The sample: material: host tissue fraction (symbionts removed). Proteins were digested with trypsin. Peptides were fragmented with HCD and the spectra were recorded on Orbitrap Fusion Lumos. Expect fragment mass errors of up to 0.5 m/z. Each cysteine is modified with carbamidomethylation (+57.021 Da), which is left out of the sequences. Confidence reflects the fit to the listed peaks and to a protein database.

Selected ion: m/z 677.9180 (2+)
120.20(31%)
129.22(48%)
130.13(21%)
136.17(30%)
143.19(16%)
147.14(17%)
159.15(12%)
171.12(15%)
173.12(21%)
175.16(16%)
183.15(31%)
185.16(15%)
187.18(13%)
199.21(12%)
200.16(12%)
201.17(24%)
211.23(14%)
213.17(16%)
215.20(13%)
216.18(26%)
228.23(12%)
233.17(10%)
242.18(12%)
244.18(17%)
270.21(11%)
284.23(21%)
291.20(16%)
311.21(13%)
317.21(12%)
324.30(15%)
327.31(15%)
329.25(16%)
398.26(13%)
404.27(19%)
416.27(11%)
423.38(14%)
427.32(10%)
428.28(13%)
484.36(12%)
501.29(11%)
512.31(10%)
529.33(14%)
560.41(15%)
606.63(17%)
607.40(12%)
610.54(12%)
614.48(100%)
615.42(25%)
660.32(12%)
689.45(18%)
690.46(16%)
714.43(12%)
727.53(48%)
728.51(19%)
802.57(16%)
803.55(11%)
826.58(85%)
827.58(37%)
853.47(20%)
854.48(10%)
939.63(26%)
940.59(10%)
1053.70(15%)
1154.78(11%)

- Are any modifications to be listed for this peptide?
  Nope.

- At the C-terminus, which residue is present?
  Lysine (K).

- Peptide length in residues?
  13 residues.

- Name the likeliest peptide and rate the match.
  VTTNIVIPIIGSK (almost certain, 99%)

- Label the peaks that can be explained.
  147.14 y1, 291.20 y3, 404.27 y4, 614.48 y6, 727.53 y7, 826.58 y8, 939.63 y9, 1053.70 y10, 1154.78 y11, 201.17 b2, 416.27 b4, 529.33 b5, 129.22 y1-H2O, 216.18 y2-H2O, 183.15 b2-H2O, 284.23 b3-H2O, 398.26 b4-H2O, 512.31 b5-NH3, 173.12 a2, 501.29 a5, 615.42 y6 iso1, 728.51 y7 iso1, 827.58 y8 iso1, 940.59 y9 iso1

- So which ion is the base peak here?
  Assignment for m/z 614.48: y6, i.e. the last 6 residues (PIIGSK), charge 1+.

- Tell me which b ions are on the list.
  b2, b4 and b5.

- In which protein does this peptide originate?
  Uncharacterized protein (A0A913XH53), residues 173 to 185; the same sequence is also encoded elsewhere (other genes: 1).